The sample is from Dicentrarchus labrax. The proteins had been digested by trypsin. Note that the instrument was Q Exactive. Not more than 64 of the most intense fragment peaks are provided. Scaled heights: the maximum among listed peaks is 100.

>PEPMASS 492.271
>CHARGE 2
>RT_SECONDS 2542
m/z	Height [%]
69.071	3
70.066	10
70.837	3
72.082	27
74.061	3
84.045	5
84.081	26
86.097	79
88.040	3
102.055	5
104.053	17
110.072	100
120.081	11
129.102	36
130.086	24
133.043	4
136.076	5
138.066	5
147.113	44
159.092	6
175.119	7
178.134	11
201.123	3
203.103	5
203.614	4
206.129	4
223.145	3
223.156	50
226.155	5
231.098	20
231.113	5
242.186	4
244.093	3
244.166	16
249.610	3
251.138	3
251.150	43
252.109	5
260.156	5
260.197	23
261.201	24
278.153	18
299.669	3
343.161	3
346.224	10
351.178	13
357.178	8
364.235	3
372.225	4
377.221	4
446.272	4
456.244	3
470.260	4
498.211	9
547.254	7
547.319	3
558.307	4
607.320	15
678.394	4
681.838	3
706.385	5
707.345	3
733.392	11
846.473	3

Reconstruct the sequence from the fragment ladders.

Precursor m/z 492.271 at 2+ works out to 982.527 Da neutral mass.

With water plus a proton (19.018) as the starting point, the y ladder from the C-terminus reads:
y1 147.113: +128.095 = K
y2 278.153: +131.040 = M
y3 377.221: +99.068 = V
y 733.392: +356.171 = a gap (residues unknown)
y 846.473: +113.081 = L/I
From the last y ion up to MH+: 137.06 = H

b series, read from the N-terminus, beginning at a proton (1.007):
b2 251.150: +250.143 = a gap that may be H + L/I (this step gives no order)
b3 364.235: +113.085 = L/I
b5 607.320: +243.085 = a gap that may be D + Q, or E + N, or G + W (this step gives no order)
b6 706.385: +99.065 = V
MH+ - H2O - last b ion: 259.14 = a gap that may be K + M (this step gives no order)

Putting the steps together: HLL{243.085}VMK. This is not a full sequence. L stands for leucine or isoleucine, which have the same mass.

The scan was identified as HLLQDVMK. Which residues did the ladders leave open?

Gap 243.085 -> QD (243.086)
Whole peptide: calculated 982.527 Da, measured 982.527.

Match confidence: confident
Labelled peaks: {"72.082": "imm. V", "84.045": "imm. Q-17", "84.081": "imm. K-17", "86.097": "imm. L/I", "88.040": "imm. D", "104.053": "imm. M", "110.072": "imm. H", "129.102": "y1-18", "130.086": "y1-17", "147.113": "y1", "223.156": "a2", "244.093": "QD internal", "251.150": "b2", "278.153": "y2", "343.161": "QDV internal", "346.224": "b3-18", "357.178": "LQD internal", "364.235": "b3", "377.221": "y3", "456.244": "LQDV internal", "470.260": "LLQD internal", "607.320": "b5", "678.394": "a6", "706.385": "b6", "733.392": "y6", "846.473": "y7"}
Likely interfering peptide: HNVM[Oxidation]ISSEWGAPK (3+, m/z 491.24): y2 244.166, b2 252.109, b3 351.178, y4 372.225, b4 498.211, y5 558.307